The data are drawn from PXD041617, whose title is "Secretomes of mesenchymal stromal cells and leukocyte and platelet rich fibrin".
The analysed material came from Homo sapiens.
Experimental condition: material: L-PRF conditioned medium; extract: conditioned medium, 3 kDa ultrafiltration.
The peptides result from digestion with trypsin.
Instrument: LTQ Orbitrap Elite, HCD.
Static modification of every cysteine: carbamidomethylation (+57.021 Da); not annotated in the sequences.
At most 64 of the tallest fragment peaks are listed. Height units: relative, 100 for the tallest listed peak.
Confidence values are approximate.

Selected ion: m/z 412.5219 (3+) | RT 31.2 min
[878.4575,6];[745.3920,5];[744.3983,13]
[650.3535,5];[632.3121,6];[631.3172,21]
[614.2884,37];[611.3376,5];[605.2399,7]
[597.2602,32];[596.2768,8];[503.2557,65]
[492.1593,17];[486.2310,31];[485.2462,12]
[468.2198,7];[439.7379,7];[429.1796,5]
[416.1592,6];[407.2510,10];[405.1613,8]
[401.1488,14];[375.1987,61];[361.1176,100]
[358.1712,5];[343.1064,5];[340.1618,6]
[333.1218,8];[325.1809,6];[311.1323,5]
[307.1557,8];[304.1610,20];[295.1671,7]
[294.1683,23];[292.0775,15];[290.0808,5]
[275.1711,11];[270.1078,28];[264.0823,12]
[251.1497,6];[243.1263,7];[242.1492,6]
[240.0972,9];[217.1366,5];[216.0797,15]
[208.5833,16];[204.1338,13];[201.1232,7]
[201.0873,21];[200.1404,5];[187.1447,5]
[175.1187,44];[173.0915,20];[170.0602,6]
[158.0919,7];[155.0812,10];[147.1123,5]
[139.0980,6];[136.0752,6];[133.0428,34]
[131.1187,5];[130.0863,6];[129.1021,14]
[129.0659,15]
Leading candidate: AECMLQQAER
Match probability: 99%
Mods: only the fixed ones | Formula: C48H82N16O18S2 | Error: +0.3 ppm | Matched intensity: 62% | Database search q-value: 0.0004 | Organism: Homo sapiens | Stretches of unproven order: A1-E2
Peak assignments:
175.12  y1
304.16  y2
375.20  y3
503.26  y4
631.32  y5
744.40  y6
201.09  b2
361.12  b3
492.16  b4
605.24  b5
158.09  y1-NH3
358.17  y3-NH3
485.25  y4-H2O
486.23  y4-NH3
243.13  y4-H2O²⁺
614.29  y5-NH3
307.16  y5-H2O²⁺
343.11  b3-H2O
173.09  a2
333.12  a3
242.15  int(LQ)
264.08  int(CM-CO)
290.08  int(EC)
292.08  int(CM)
405.16  int(CML)
133.04  imm(C(cam))